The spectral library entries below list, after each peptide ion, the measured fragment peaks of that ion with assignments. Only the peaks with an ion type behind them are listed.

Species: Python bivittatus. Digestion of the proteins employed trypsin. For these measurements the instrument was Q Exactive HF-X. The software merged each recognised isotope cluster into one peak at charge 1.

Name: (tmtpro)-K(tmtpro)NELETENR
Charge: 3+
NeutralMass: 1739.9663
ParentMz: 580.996
peak_list:
  112.09: 3  # R-NH3 immonium
  158.09: 4  # y(1)-NH3
  175.12: 21  # y(1)
  272.14: 8  # y(2)-NH3
  289.16: 32  # y(2)
  305.21: 6  # whole tag
  519.25: 14  # y(4)
  648.29: 3  # y(5)
  737.52: 4  # b(1)
  761.38: 12  # y(6)
  890.42: 3  # y(7)
  980.60: 9  # b(3)
  1004.46: 9  # y(8)
  1093.69: 7  # b(4)
  1222.73: 13  # b(5)
  1323.77: 6  # b(6)
  1452.82: 7  # b(7)
  1740.97: 100  # prec
Estimated probability: 0.99

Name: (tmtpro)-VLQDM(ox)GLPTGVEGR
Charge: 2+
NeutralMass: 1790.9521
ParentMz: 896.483
peak_list:
  158.09: 5  # y(1)-NH3
  175.12: 18  # y(1)
  232.14: 29  # y(2)
  305.21: 21  # whole tag
  361.18: 7  # y(3)
  376.29: 32  # a(1)
  404.28: 73  # b(1)
  517.27: 13  # y(5)
  517.37: 24  # b(2)
  601.29: 8  # y(6)-NH3
  645.43: 12  # b(3)
  698.35: 9  # y(7)-NH3
  715.37: 37  # y(7)
  732.46: 9  # a(4)
  760.45: 37  # b(4)
  885.48: 18  # y(9)
  900.51: 9  # b(6)-CH4SO
  964.51: 6  # b(6)
  968.52: 62  # y(10)-CH4SO
  1013.59: 19  # b(7)-CH4SO
  1032.51: 16  # y(10)
  1077.60: 13  # b(7)
  1083.54: 12  # y(11)-CH4SO
  1211.60: 14  # y(12)-CH4SO
  1324.69: 35  # y(13)-CH4SO
  1791.96: 100  # prec
Estimated probability: 0.99

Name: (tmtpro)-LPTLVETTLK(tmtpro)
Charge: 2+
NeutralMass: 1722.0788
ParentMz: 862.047
peak_list:
  181.10: 2  # int(PT-H2O)
  199.11: 2  # int(PT)
  294.18: 3  # int(PTL-H2O)
  305.21: 26  # whole tag
  312.19: 5  # int(PTL)
  390.30: 36  # a(1)
  411.26: 4  # int(PTLV)
  418.30: 100  # b(1)
  451.32: 30  # y(1)
  540.30: 4  # int(PTLVE)
  564.40: 13  # y(2)
  616.40: 8  # b(3)
  641.35: 2  # int(PTLVET)
  665.45: 13  # y(3)
  701.49: 3  # a(4)
  711.47: 2  # b(4)-H2O
  729.48: 12  # b(4)
  766.50: 17  # y(4)
  828.55: 11  # b(5)
  877.53: 4  # y(5)-H2O
  895.54: 18  # y(5)
  957.59: 9  # b(6)
  994.61: 13  # y(6)
  1058.64: 4  # b(7)
  1107.69: 6  # y(7)
  1141.68: 4  # b(8)-H2O
  1159.69: 4  # b(8)
  1208.74: 2  # y(8)
  1254.76: 3  # b(9)-H2O
  1272.78: 2  # b(9)
  1287.79: 6  # y(9)-H2O
  1305.80: 53  # y(9)
  1723.09: 62  # prec
Estimated probability: 0.99

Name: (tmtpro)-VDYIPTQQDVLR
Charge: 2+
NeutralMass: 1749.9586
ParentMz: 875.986
peak_list:
  158.09: 1  # y(1)-NH3
  175.12: 14  # y(1)
  271.18: 2  # y(2)-NH3
  288.20: 2  # y(2)
  305.21: 7  # whole tag
  309.16: 1  # int(PTQ-H2O)
  327.17: 2  # int(PTQ)
  376.29: 7  # a(1)
  387.27: 21  # y(3)
  404.28: 13  # b(1)
  455.22: 2  # int(PTQQ)
  485.27: 1  # y(4)-NH3
  502.30: 2  # y(4)
  519.31: 23  # b(2)
  570.25: 8  # int(PTQQD)
  630.36: 2  # y(5)
  654.38: 4  # a(3)
  669.32: 3  # int(PTQQDV)
  682.37: 22  # b(3)
  758.42: 1  # y(6)
  767.46: 5  # a(4)
  795.46: 29  # b(4)
  859.46: 1  # y(7)
  939.49: 5  # y(8)-NH3
  956.52: 37  # y(8)
  993.56: 1  # b(6)
  1069.60: 7  # y(9)
  1121.61: 1  # b(7)
  1232.66: 36  # y(10)
  1330.67: 2  # y(11)-NH3
  1347.69: 18  # y(11)
  1364.70: 3  # b(9)
  1463.77: 1  # b(10)
  1750.96: 100  # prec
Estimated probability: 0.99